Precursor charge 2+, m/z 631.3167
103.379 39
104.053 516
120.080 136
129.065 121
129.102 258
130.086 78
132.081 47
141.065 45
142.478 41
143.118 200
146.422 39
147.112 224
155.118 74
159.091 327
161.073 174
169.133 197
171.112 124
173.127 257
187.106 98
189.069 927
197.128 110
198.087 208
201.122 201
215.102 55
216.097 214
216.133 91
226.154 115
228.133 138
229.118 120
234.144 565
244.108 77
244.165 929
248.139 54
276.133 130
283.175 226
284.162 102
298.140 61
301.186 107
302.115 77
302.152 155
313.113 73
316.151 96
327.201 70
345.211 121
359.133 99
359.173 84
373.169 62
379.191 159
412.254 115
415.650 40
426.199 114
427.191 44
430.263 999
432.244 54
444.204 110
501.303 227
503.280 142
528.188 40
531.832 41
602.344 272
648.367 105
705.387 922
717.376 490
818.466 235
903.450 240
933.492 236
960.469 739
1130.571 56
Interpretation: MGLGWDVASTPK 0.99
Modified residues: none
Marked peaks: [(104.05, "Imm-M"), (129.10, "y1-H2O"), (130.09, "y1-NH3"), (143.12, "internal-GL-CO"), (147.11, "y1"), (159.09, "Imm-W"), (161.07, "a2"), (171.11, "internal-GL"), (187.11, "internal-DV-CO"), (189.07, "b2"), (215.10, "internal-DV"), (226.15, "y2-H2O"), (228.13, "internal-GLG"), (244.11, "internal-GW"), (244.17, "y2"), (302.12, "internal-WD"), (302.15, "b3"), (327.20, "y3-H2O"), (345.21, "y3"), (359.13, "internal-GWD"), (359.17, "b4"), (373.17, "internal-DVAS"), (432.24, "y4"), (503.28, "y5"), (602.34, "y6"), (717.38, "y7"), (903.45, "y8"), (960.47, "y9"), (1130.57, "y11")]

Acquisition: Proteins were digested with trypsin. These spectra were measured on Q Exactive. Charge deconvolution was applied to those fragments whose charge was readable.